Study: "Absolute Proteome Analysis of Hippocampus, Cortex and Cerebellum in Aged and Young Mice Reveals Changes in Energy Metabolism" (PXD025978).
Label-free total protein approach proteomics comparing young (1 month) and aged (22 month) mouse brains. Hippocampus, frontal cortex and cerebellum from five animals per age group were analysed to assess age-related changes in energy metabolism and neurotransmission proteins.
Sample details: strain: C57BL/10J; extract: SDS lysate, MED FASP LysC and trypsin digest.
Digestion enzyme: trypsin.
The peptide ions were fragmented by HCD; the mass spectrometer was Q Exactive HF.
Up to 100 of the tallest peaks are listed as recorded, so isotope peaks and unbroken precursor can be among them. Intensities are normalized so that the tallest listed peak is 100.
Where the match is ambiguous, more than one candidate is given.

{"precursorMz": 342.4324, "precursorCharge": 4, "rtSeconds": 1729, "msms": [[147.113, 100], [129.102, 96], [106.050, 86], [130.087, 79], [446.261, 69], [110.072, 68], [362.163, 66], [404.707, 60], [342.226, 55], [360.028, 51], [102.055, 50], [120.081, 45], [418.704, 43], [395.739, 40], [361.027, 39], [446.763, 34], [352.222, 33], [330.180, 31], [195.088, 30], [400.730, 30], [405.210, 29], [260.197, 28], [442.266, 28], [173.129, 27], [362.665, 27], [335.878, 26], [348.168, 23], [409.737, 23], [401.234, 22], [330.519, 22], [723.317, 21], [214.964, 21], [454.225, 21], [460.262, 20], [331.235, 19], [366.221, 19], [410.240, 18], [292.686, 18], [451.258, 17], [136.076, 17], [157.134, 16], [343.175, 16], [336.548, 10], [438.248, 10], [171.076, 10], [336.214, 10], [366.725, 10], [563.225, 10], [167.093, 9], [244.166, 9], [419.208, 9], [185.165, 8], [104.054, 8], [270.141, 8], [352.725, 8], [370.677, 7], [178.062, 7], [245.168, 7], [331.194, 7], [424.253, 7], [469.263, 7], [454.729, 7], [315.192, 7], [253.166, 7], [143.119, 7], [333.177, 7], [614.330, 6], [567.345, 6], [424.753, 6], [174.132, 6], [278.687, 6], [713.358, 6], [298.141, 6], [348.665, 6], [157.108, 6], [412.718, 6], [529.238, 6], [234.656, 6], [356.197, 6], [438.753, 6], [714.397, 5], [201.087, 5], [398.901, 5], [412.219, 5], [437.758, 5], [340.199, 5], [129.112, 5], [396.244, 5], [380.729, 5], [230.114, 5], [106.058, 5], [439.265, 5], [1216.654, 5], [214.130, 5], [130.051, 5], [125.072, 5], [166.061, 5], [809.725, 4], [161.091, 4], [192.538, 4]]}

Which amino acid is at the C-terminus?
Lysine, i.e. K.

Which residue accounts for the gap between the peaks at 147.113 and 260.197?
The residue matching the gap of 113.084 is leucine or isoleucine (L/I), residue mass 113.084.

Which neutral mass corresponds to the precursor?
Take the m/z, subtract 1.00728, multiply what remains by 4, and you get 1365.700 Da.

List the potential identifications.
1. GHNEREIAEAIK (prob. 99%)

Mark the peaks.
immonium E: 102.055
immonium H: 110.072
y1-H2O+: 129.102
immonium R: 129.112
y1-NH3+: 130.087
y1+: 147.113
a2+: 167.093
b2+: 195.088
y2+: 260.197
y3+: 331.235
b6++: 362.163
b6++ M+1: 362.665
b7++: 418.704
b7++ M+1: 419.208
y4-H2O+: 442.266
b8++: 454.225
b8++ M+1: 454.729
internal NERE: 529.238
b6+: 723.317

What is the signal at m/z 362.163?
The peak at m/z 362.163 belongs to b6++, i.e. the first 6 residues (GHNERE), charge 2+.